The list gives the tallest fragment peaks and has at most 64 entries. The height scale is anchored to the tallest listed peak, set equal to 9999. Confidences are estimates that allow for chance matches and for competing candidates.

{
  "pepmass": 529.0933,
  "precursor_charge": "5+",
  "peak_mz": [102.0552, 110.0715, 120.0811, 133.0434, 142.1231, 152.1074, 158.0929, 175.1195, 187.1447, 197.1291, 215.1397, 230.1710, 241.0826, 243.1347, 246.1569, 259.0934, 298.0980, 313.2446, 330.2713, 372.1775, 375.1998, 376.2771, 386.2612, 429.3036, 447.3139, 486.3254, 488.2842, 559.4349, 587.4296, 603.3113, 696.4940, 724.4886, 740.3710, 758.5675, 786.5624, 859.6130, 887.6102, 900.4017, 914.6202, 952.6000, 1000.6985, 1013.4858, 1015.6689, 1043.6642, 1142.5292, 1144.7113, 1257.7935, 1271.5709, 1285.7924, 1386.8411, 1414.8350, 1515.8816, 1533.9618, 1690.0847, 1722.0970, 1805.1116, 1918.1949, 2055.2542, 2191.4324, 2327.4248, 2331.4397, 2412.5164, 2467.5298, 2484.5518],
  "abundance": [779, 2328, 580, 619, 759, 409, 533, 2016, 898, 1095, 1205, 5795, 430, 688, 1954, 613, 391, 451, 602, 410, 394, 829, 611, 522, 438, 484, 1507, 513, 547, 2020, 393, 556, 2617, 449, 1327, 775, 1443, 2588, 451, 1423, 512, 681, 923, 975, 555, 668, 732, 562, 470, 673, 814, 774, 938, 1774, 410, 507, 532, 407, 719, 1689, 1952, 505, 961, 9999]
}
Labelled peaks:
ion	m/z
y(1)	175.1195
y(2)	246.1569
y(3)	375.1998
y(4)	488.2842
y(5)	603.3113
y(6)	740.3710
y(7)	900.4017
y(8)	1013.4858
y(9)	1142.5292
y(10)	1271.5709
b(2)	215.1397
b(5)	1000.6985
b(7)	1257.7935
y(1)-17	158.0929
b(2)-18	197.1291
a(2)	187.1447
internal ELE	372.1775
internal AK(tmt)K(tmt)	786.5624
internal TAK(tmt)K(tmt)	887.6102
internal AK(tmt)K(tmt)Q	914.6202
Imm-E	102.0552
Imm-H	110.0715
Imm-C(cam)	133.0434
tag ion	230.1710
Best match: LTAK(tmt)K(tmt)QELEEIC(cam)HDLEAR 0.99
PTMs: a TMT 6/10/11-plex tag on K4, a TMT 6/10/11-plex tag on K5 and carbamidomethylation on C12
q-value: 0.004
Source protein: Myosin-9 (MYH9, P35579)
Protein positions: 906-923
Observed mass: 2640.430 Da
Order taken from the database: L1-T2, A3-K5, Q6-E7

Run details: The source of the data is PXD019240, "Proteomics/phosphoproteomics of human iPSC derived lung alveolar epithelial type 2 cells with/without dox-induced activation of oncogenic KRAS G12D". The sample derives from Homo sapiens. Experimental condition: strain: iPSC line with NKX2-1 GFP and SFTPC tdTomato reporters; material: iPSC-derived alveolar epithelial type 2 cells; genotype: doxycycline-inducible KRAS G12D in AAVS1; extract: whole proteome; tmt mix: doxycycline vs vehicle. Digestion protease: trypsin. For these measurements the instrument was Q Exactive HF-X. Note that fragments of known charge are reported as if singly charged.